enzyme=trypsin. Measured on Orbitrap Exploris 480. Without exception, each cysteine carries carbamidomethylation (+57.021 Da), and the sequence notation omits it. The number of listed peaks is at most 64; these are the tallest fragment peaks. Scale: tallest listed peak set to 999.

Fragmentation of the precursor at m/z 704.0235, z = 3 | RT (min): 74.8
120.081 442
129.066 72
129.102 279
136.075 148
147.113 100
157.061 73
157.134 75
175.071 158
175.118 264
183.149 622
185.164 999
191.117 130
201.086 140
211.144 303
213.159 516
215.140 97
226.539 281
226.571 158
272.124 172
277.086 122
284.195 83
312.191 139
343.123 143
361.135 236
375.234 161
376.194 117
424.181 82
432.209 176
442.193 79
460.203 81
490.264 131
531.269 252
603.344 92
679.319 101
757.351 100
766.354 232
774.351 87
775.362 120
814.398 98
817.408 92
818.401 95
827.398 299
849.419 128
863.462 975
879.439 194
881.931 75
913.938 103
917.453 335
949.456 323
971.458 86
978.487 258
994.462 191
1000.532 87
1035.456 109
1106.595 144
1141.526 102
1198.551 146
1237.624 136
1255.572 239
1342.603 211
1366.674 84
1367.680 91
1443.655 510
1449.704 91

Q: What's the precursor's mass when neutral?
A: Multiplying (m/z − 1.00728) by 3 gives a neutral mass of 2109.049 Da.

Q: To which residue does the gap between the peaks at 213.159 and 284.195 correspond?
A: Gap 71.036: alanine (A), residue mass 71.037.

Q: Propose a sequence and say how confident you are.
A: VLAEALM[+15.9949]EMKDPYIDTVR - confident, 98%

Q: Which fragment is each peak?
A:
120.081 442 none
129.066 72 none
129.102 279 none
136.075 148 imm Y
147.113 100 none
157.061 73 none
157.134 75 none
175.071 158 none
175.118 264 y1
183.149 622 none
185.164 999 a2
191.117 130 none
201.086 140 none
211.144 303 none
213.159 516 b2
215.140 97 none
226.539 281 none
226.571 158 none
272.124 172 int(AEA)
277.086 122 none
284.195 83 b3
312.191 139 none
343.123 143 none
361.135 236 none
375.234 161 y3
376.194 117 none
424.181 82 none
432.209 176 none
442.193 79 none
460.203 81 none
490.264 131 y4
531.269 252 none
603.344 92 y5
679.319 101 none
757.351 100 y12 2+
766.354 232 none
774.351 87 none
775.362 120 none
814.398 98 none
817.408 92 none
818.401 95 none
827.398 299 none
849.419 128 y14 2+
863.462 975 y7
879.439 194 none
881.931 75 y15-CH4SO 2+
913.938 103 y15 2+
917.453 335 y16-CH4SO 2+
949.456 323 y16 2+
971.458 86 none
978.487 258 y8
994.462 191 none
1000.532 87 none
1035.456 109 none
1106.595 144 y9
1141.526 102 none
1198.551 146 none
1237.624 136 y10
1255.572 239 none
1342.603 211 none
1366.674 84 y11
1367.680 91 y11 M+1
1443.655 510 none
1449.704 91 y12-CH4SO

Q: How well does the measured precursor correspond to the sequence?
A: Computed m/z 704.0235, giving 0.0 ppm error.

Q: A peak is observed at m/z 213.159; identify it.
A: The peak at m/z 213.159 comes from b2, that is, the first 2 residues (VL), charge 1+.